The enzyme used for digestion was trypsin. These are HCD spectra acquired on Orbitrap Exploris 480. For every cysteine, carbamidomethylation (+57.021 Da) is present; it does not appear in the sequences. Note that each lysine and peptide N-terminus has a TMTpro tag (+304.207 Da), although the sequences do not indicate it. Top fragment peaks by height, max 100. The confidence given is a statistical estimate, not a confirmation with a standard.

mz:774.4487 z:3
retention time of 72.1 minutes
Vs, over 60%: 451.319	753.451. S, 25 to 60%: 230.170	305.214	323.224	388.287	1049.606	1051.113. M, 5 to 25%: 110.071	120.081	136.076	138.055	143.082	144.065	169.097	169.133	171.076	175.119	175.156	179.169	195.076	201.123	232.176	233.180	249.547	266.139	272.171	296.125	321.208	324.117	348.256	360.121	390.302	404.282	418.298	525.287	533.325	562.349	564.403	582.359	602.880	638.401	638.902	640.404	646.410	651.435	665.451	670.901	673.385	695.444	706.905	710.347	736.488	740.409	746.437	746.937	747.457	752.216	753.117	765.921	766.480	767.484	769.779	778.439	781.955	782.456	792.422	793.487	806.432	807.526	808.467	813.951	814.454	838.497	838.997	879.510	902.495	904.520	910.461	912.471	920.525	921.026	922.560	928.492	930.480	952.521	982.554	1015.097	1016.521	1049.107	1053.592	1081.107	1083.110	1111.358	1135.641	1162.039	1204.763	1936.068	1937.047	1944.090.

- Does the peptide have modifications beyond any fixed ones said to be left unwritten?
  Yep: oxidation on M2.

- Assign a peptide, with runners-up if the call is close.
  IM(+15.99)GDKVASEALMK
Probability correct: 0.99

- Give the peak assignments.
  305.214: whole tag; 390.302: a(1); 418.298: b(1); 451.319: y(1); 582.359: y(2); 673.385: b(4)-CH4SO; 695.444: y(3); 753.117: prec-CH4SO+++; 766.480: y(4); 778.439: b(9)++; 813.951: b(10)++; 814.454: b(10)++ 13C; 920.525: y(12)-CH4SO++; 921.026: y(12)-CH4SO++ 13C; 952.521: y(12)++; 982.554: y(6); 1053.592: y(7); 1135.641: y(8)-NH3

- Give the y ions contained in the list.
  y1, y2, y3, y4, y6, y7 and y12.

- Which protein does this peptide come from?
  Periostin (POSTN, Q15063), residues 290 to 302.